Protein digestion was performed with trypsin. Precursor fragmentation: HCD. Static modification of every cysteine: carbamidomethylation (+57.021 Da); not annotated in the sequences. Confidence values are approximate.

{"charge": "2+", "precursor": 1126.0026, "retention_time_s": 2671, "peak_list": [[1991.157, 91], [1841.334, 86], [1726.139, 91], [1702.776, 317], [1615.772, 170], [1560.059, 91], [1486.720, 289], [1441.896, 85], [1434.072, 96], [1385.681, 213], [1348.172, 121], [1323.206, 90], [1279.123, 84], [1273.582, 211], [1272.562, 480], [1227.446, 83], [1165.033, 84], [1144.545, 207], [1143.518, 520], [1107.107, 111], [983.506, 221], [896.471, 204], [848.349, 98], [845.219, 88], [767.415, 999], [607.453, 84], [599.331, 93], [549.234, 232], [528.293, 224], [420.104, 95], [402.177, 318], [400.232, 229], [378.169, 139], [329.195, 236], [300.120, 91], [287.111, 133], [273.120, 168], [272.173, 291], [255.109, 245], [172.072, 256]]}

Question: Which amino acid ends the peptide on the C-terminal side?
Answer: The residue is arginine (R).

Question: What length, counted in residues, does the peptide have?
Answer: A total of 20 residues.

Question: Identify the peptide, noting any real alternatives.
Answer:
#1 (+43.01)-QTFESETLECSEPAAQAGPR (prob. 99%)

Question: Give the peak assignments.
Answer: b1 at 172.072; b2-18 at 255.109; y2 at 272.173; b2 at 273.120; y3 at 329.195; internal TFE at 378.169; y4 at 400.232; b3-18 at 402.177; y5 at 528.293; b4 at 549.234; y6 at 599.331; y8 at 767.415; b7-18 at 848.349; y9 at 896.471; y10 at 983.506; y11 at 1143.518; y12 at 1272.562; y14 at 1486.720; y16 at 1702.776

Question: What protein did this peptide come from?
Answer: Dedicator of cytokinesis protein 8 (DOCK8, Q8NF50), residues 161 to 180.

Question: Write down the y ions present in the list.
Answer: y2, y3, y4, y5, y6, y8, y9, y10, y11, y12, y14 and y16.

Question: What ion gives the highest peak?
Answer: The identity of the m/z 767.415 peak is y8: the last 8 residues (PAAQAGPR), charge 1+.

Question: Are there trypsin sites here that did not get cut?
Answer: None were missed.